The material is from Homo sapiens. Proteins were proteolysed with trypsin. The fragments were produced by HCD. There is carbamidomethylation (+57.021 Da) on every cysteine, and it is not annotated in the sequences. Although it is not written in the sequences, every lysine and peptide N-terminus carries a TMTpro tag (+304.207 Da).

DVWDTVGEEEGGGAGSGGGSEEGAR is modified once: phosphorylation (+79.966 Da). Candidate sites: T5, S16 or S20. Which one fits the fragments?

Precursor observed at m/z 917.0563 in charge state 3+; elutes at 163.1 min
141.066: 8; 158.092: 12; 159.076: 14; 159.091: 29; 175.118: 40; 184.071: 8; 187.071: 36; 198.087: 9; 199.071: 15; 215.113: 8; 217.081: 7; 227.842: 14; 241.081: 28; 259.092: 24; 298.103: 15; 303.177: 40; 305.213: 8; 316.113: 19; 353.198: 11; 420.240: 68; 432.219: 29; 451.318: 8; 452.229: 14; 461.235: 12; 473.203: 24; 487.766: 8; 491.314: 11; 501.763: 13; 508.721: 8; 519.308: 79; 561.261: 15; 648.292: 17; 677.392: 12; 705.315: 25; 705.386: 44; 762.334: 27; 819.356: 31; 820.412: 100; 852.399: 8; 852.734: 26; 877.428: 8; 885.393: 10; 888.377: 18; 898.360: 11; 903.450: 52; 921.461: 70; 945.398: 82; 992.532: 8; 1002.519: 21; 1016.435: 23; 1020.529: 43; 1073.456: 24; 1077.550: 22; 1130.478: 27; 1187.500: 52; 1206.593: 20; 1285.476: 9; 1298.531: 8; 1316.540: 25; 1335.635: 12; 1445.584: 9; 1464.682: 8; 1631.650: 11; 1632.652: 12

With the modification on S16 there is a fit to y7 at 705.315, y8 at 762.334 and y9 at 819.356; with it on S20 there is not. S16 fits b5 at 921.461, b6 at 1020.529 and b7 at 1077.550; the alternative, T5, fails to. Localized to S16: DVWDTVGEEEGGGAGS(ph)GGGSEEGAR.

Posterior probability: 0.99
Fragment annotation:
m/z 175.12: y1 +R
m/z 303.18: y3 +GA
m/z 432.22: y4 +E
m/z 561.26: y5 +E
m/z 648.29: y6 +S
m/z 705.32: y7 +G
m/z 762.33: y8 +G
m/z 819.36: y9 +G
m/z 1285.48: y15
m/z 420.24: b1 +D
m/z 519.31: b2 +V
m/z 705.39: b3 +W
m/z 820.41: b4 +D
m/z 921.46: b5 +T
m/z 1020.53: b6 +V
m/z 1077.55: b7 +G
m/z 1206.59: b8 +E
m/z 1335.64: b9 +E
m/z 1464.68: b10 +E
m/z 158.09: y1-NH3
m/z 888.38: y10-H3PO4
m/z 945.40: y11-H3PO4
m/z 473.20: y11-H3PO4²⁺
m/z 1016.44: y12-H3PO4
m/z 508.72: y12-H3PO4²⁺
m/z 1073.46: y13-H3PO4
m/z 1130.48: y14-H3PO4
m/z 1187.50: y15-H3PO4
m/z 1316.54: y16-H3PO4
m/z 1445.58: y17-H3PO4
m/z 1631.65: y19-H3PO4
m/z 903.45: b5-H2O
m/z 1002.52: b6-H2O
m/z 491.31: a2
m/z 677.39: a3
m/z 992.53: a6
m/z 159.08: GE-CO internal
m/z 187.07: GE internal
m/z 199.07: DT-H2O internal
m/z 217.08: DT internal
m/z 241.08: EE-H2O internal
m/z 259.09: EE internal
m/z 298.10: GEE-H2O internal
m/z 316.11: GEE internal
m/z 159.09: W immonium
m/z 305.21: whole tag
m/z 1632.65: y19-H3PO4+i